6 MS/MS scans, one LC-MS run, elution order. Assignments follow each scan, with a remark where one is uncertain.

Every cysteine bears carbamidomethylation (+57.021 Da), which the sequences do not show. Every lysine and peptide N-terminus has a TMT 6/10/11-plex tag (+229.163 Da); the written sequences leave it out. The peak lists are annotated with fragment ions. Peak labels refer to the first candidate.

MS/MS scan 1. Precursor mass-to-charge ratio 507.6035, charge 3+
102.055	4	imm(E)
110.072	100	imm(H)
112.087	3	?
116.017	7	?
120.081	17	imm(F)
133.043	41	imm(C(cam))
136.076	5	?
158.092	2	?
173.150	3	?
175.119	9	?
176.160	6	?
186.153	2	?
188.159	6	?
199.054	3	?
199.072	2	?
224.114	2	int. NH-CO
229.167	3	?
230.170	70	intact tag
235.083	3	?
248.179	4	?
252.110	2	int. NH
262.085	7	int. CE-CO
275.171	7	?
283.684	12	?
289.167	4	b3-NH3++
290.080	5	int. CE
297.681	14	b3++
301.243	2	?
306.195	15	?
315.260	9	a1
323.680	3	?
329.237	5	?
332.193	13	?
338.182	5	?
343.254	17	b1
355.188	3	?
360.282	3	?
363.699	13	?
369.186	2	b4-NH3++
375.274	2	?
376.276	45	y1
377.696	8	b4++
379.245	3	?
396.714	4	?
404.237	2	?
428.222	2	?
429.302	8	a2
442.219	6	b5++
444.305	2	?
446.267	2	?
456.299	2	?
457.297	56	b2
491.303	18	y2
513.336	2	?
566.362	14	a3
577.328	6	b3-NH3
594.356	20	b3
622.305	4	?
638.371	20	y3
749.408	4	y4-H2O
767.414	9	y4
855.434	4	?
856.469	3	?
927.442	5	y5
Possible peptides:
* INHCEFDK, confident
Error: +1.8 ppm
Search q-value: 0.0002
Precursor neutral mass: 1519.789 Da

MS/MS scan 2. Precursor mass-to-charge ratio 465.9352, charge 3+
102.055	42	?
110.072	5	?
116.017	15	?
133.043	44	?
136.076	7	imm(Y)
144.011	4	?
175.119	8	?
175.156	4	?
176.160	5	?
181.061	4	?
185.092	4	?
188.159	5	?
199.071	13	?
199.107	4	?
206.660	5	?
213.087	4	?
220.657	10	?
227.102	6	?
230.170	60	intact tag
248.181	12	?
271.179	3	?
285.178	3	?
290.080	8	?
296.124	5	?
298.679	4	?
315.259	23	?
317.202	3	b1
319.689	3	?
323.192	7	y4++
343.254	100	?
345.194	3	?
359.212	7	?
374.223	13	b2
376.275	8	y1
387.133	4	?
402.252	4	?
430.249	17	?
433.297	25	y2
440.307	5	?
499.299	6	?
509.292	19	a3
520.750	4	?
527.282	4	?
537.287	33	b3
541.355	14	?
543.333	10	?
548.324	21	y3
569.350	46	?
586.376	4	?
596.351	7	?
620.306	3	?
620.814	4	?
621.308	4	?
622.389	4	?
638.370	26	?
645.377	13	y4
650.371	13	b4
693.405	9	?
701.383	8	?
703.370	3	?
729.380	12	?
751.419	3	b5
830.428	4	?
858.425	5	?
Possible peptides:
* SGYLTPDGK, confident
Error: +1.9 ppm
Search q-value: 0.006
Precursor neutral mass: 1394.784 Da

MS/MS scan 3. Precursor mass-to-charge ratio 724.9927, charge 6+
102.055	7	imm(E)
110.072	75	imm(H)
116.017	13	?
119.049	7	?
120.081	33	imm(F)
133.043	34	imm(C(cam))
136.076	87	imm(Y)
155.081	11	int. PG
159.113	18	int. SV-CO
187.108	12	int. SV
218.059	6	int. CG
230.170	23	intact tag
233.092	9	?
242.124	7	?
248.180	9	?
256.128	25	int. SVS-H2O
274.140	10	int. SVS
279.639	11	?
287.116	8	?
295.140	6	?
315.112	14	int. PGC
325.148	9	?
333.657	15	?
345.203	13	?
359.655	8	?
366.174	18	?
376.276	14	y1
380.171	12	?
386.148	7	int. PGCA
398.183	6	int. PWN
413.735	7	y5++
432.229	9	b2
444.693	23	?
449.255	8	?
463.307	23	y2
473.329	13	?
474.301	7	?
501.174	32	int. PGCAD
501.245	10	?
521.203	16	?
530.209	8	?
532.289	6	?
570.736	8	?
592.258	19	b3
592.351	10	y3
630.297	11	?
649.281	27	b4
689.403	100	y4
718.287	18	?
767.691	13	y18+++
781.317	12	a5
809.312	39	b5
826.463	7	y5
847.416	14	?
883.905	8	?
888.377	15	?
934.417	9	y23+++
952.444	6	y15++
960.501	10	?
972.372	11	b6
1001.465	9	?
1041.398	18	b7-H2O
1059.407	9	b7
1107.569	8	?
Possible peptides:
* DSCGCYSVSSVLPGCADPWNHGDTFSCTATHPESK, probable
Error: +2.4 ppm
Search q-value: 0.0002
Precursor neutral mass: 4343.913 Da

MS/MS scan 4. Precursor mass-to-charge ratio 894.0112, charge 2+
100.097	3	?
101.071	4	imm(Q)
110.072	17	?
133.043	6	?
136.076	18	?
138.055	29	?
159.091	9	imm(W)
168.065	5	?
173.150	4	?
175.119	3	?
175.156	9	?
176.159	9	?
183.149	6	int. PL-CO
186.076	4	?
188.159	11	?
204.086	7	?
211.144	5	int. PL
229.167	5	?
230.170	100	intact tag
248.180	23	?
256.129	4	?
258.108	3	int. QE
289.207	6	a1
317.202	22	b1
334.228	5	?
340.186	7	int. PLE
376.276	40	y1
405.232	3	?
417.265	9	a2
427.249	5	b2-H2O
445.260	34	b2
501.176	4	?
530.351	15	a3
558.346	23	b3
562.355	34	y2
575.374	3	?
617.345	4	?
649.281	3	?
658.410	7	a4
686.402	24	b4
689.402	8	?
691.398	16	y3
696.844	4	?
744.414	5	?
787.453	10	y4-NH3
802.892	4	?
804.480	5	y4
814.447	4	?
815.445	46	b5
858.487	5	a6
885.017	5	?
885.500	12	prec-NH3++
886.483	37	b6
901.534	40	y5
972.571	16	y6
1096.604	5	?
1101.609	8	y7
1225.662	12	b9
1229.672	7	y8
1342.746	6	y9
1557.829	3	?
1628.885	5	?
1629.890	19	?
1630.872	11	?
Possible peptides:
* SQLQEAPLEWK, confident
Error: +2.7 ppm
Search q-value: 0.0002
Precursor neutral mass: 1786.008 Da

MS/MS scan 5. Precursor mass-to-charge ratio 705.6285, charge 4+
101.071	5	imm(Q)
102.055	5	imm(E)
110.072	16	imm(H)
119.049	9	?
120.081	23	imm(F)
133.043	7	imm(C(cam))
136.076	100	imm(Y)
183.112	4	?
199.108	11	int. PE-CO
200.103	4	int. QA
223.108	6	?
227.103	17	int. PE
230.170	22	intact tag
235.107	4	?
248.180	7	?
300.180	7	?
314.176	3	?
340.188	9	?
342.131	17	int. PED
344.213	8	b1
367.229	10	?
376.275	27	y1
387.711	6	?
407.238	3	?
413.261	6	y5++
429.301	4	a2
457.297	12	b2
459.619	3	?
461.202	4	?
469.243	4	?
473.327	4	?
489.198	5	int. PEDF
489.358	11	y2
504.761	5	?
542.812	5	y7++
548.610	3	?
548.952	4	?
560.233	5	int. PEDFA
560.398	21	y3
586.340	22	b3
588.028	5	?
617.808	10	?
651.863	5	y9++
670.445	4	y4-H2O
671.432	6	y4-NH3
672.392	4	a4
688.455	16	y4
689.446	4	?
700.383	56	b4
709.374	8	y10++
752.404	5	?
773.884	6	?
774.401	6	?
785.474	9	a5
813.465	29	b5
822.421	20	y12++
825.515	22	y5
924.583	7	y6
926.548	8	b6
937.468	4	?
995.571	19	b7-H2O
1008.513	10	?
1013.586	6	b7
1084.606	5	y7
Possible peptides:
* NLENLLSYPEDFACVHQALK, confident
Error: +4.2 ppm
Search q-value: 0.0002
Precursor neutral mass: 2818.485 Da

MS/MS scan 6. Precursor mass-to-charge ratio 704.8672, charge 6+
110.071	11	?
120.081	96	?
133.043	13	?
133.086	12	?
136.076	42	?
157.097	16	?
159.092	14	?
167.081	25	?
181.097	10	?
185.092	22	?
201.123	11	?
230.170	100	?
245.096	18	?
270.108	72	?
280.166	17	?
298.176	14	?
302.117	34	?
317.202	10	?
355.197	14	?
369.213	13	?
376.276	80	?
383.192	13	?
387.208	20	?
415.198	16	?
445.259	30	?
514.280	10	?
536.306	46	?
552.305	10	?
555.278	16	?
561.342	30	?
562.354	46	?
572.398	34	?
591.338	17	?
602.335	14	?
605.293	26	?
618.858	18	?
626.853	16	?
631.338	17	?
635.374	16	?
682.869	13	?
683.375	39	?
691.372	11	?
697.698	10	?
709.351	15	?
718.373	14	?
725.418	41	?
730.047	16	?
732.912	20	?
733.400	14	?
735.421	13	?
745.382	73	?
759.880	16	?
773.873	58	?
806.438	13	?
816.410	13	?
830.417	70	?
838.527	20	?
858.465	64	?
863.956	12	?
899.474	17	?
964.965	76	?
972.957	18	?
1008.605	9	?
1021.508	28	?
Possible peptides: not identified
Precursor neutral mass: 4223.160 Da

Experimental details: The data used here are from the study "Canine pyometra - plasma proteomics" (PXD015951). The analysed material came from Canis lupus familiaris. Plasma proteome profiles of dogs with pyometra, a uterine inflammatory disease from secondary bacterial infection, were compared with clinically healthy dogs. Six healthy and six affected bitches were analysed with TMT sixplex labelling, with a pooled internal standard in each set. Lithium-heparin plasma; BCA, reduction (DTT), alkylation (IAA), acetone precipitation, trypsin digestion; TMT sixplex labelling with pooled internal standard at 126; nanoLC C18 50 cm, 120 min gradient; Q Exactive Plus DDA Top8 positive mode, HCD. Conditions of this sample: material: blood plasma. Peptides were generated by digestion with trypsin. Instrument = Q Exactive Plus.